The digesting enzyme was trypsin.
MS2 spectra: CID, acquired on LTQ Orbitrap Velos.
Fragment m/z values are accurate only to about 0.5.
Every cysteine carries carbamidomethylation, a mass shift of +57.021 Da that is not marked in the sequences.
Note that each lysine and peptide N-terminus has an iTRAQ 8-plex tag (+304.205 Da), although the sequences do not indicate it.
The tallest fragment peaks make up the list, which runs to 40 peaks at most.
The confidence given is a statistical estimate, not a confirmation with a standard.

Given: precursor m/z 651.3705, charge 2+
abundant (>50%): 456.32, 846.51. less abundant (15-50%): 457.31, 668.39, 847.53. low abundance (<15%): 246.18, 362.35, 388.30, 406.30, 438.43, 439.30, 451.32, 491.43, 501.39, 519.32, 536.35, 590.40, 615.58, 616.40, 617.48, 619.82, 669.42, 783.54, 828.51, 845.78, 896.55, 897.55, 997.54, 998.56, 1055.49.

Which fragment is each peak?
456.32 [y4]; 668.39 [y6 +PD]; 896.55 [y8 +LD]; 406.30 [b1 +T]; 519.32 [b2 +L]; 846.51 [b5 +DPD]; 439.30 [y4-17]; 501.39 [b2-18]; 616.40 [b3-18]; 828.51 [b5-18]; 997.54 [b7-17]; 457.31 [y4 isotope]; 617.48 [b3-18 isotope]; 669.42 [y6 isotope]; 847.53 [b5 isotope]; 897.55 [y8 isotope]; 998.56 [b7-17 isotope]

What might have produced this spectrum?
- TLDPDPAIR (confident)

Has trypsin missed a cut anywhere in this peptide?
No missed sites.

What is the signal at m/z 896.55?
The peak at m/z 896.55 belongs to y8, i.e. the last 8 residues (LDPDPAIR), charge 1+.